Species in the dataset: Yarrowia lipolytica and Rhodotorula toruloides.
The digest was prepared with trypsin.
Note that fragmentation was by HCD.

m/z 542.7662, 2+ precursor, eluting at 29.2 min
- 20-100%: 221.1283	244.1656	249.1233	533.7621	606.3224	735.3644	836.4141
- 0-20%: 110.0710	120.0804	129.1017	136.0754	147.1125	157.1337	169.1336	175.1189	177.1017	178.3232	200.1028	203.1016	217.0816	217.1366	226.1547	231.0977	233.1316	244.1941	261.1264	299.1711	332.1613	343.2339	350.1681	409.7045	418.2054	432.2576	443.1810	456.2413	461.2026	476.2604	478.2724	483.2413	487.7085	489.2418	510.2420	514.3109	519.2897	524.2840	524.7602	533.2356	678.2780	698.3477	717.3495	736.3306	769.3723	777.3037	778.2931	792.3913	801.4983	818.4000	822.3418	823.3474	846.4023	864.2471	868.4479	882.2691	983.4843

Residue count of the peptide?
10 residues long.

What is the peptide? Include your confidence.
1) TFTESSSGLR (99%)

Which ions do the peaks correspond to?
imm(F) 120.0804, y1+ 175.1189, int TE-CO 203.1016, int ES 217.0816, a2+ 221.1283, int TE 231.0977, b2+ 249.1233, b3-H2O+ 332.1613, b3+ 350.1681, y8-H2O++ 409.7045, y4+ 432.2576, b4-H2O+ 461.2026, y9-H2O++ 483.2413, y5+ 519.2897, p-H2O++ 533.7621, y6+ 606.3224, y7-H2O+ 717.3495, y7+ 735.3644, y8-H2O+ 818.4000, y8+ 836.4141, y9+ 983.4843